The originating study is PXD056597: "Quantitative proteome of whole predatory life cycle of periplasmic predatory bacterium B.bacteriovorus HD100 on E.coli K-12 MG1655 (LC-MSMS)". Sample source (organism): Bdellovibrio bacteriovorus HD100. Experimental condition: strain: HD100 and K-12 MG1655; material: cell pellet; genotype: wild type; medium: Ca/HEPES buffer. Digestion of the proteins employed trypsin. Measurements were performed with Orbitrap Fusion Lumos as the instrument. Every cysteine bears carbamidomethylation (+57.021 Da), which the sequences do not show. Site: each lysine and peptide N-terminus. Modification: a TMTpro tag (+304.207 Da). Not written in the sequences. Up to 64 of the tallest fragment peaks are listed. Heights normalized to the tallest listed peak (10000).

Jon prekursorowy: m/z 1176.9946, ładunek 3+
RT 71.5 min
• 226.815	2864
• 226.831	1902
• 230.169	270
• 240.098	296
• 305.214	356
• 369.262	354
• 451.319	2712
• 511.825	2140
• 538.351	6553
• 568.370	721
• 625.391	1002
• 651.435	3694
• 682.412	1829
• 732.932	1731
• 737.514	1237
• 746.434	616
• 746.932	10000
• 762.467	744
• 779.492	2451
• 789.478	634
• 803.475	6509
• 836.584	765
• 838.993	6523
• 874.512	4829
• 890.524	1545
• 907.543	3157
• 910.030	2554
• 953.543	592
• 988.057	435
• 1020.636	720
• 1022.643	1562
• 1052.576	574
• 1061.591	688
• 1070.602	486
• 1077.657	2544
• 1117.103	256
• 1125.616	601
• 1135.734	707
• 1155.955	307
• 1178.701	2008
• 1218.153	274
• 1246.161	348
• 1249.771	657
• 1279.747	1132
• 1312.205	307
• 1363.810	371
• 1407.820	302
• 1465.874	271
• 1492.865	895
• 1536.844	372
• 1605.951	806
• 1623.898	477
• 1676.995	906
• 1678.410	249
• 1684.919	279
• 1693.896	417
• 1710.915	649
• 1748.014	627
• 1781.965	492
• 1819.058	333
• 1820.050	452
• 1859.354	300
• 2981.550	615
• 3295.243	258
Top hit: KVADLNNEIAAASSEQTTGIQQISK
Match probability: 0.99
Other contenders: none
Formula: C133[13C]21H261N35[15N]6O51
Theoretical neutral mass: 3527.9617 Da
Error: +0.1 ppm
Bonds covered: 23 of 24
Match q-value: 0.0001
From protein: Methyl accepting chemotaxis protein (Bd1872, Q6MLY1)
Position in protein: 85-109
Organism: Bdellovibrio bacteriovorus
Residues whose order the peaks leave open: A3-D4
Fragment annotation:
• 226.815	2864 ?
• 226.831	1902 ?
• 230.169	270 ?
• 240.098	296 ?
• 305.214	356 intact tag
• 369.262	354 b(1)^2+
• 451.319	2712 y(1)
• 511.825	2140 b(4)^2+
• 538.351	6553 y(2)
• 568.370	721 b(5)^2+
• 625.391	1002 b(6)^2+
• 651.435	3694 y(3)
• 682.412	1829 b(7)^2+
• 732.932	1731 ?
• 737.514	1237 b(1)
• 746.434	616 ?
• 746.932	10000 b(8)^2+
• 762.467	744 y(4)-17
• 779.492	2451 y(4)
• 789.478	634 ?
• 803.475	6509 b(9)^2+
• 836.584	765 b(2)
• 838.993	6523 b(10)^2+
• 874.512	4829 b(11)^2+
• 890.524	1545 y(5)-17
• 907.543	3157 y(5)
• 910.030	2554 b(12)^2+
• 953.543	592 b(13)^2+
• 988.057	435 b(14)-18^2+
• 1020.636	720 y(6)
• 1022.643	1562 b(4)
• 1052.576	574 b(15)-18^2+
• 1061.591	688 b(15)^2+
• 1070.602	486 ?
• 1077.657	2544 y(7)
• 1117.103	256 b(16)-17^2+
• 1125.616	601 b(16)^2+
• 1135.734	707 b(5)
• 1155.955	307 ?
• 1178.701	2008 y(8)
• 1218.153	274 b(18)-17^2+
• 1246.161	348 b(19)-18^2+
• 1249.771	657 b(6)
• 1279.747	1132 y(9)
• 1312.205	307 ?
• 1363.810	371 b(7)
• 1407.820	302 y(10)
• 1465.874	271 ?
• 1492.865	895 b(8)
• 1536.844	372 y(11)
• 1605.951	806 b(9)
• 1623.898	477 y(12)
• 1676.995	906 b(10)
• 1678.410	249 ?
• 1684.919	279 ?
• 1693.896	417 y(13)-17
• 1710.915	649 y(13)
• 1748.014	627 b(11)
• 1781.965	492 y(14)
• 1819.058	333 b(12)
• 1820.050	452 b(12) isotope
• 1859.354	300 ?
• 2981.550	615 ?
• 3295.243	258 ?